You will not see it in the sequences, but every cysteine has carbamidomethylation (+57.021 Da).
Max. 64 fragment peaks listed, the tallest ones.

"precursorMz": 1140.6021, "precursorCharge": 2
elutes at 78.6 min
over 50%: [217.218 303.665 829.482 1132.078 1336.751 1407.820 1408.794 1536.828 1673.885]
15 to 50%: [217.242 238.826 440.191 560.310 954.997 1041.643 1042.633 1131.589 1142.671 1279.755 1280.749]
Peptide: QMIAYHEAGHTIVGLVLSNAR (prob. 90%)
Mods: none | Chemical formula: C100H162N30O29S | Bond coverage: 9 of 20 | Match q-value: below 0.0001 | Protein match: ATP-dependent zinc metalloprotease FtsH (ftsH, A0AAX1K1F0) | Order not fixed by the main ion series: Q1-Y5, I12-V13, G14-V16, L17-R21
Interpreted peaks: y14 at 1407.820; precursor-NH3 2+ at 1132.078; y13 at 1336.751; y15 at 1536.828; y8 at 829.482; y16 at 1673.885; precursor-H2O 2+ at 1131.589; y11 at 1142.671; y5 at 560.310; y10 at 1041.643; y12 13C at 1280.749; y12 at 1279.755

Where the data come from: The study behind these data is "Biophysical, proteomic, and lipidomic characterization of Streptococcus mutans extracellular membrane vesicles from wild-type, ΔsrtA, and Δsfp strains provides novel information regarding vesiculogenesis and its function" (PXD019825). Sampled organism(s): Streptococcus mutans serotype C. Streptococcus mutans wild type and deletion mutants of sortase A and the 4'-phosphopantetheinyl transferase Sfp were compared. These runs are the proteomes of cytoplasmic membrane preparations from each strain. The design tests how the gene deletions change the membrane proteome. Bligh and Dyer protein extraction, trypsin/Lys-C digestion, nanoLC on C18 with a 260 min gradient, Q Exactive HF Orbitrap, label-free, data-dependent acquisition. Recorded for this sample: material: cytoplasmic membrane; medium: Terleckyj defined medium; genotype: wild type. The sample was digested using trypsin. Which instrument? Q Exactive HF.